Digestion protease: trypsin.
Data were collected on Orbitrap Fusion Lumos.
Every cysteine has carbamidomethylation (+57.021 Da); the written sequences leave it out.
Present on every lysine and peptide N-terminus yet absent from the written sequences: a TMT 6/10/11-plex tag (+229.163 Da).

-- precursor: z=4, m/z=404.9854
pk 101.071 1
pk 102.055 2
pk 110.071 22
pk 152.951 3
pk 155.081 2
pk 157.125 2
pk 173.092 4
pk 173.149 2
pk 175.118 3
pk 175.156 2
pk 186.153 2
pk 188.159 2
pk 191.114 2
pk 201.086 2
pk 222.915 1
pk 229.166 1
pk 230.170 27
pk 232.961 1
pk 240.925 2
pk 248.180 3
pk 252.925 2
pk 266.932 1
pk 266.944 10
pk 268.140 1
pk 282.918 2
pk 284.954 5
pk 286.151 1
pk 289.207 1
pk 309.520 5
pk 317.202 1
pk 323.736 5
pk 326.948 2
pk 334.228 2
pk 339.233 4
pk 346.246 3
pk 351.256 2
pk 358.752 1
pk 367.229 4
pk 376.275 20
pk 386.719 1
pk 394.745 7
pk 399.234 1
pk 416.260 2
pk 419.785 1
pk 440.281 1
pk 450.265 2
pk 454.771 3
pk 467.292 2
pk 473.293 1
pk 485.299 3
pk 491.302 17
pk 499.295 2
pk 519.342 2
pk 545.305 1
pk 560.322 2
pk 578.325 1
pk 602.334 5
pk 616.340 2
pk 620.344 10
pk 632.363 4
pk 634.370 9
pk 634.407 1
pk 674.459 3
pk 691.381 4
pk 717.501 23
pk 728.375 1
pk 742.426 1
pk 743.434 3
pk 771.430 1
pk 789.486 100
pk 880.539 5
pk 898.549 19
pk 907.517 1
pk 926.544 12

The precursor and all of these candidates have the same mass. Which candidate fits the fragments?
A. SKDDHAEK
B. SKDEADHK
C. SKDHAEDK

Final answer: C, SKDHAEDK.

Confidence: 0.99
Matched peaks: 102.06 = imm E, 110.07 = imm H, 173.09 = int AE-28, 201.09 = int AE, 230.17 = intact tag, 289.21 = a1, 309.52 = b4^3+, 317.20 = b1, 376.28 = y1, 454.77 = b4-18^2+, 473.29 = y2-18, 491.30 = y2, 499.30 = b5^2+, 602.33 = y3-18, 620.34 = y3, 674.46 = b2, 691.38 = y4, 789.49 = b3, 898.55 = a4, 926.54 = b4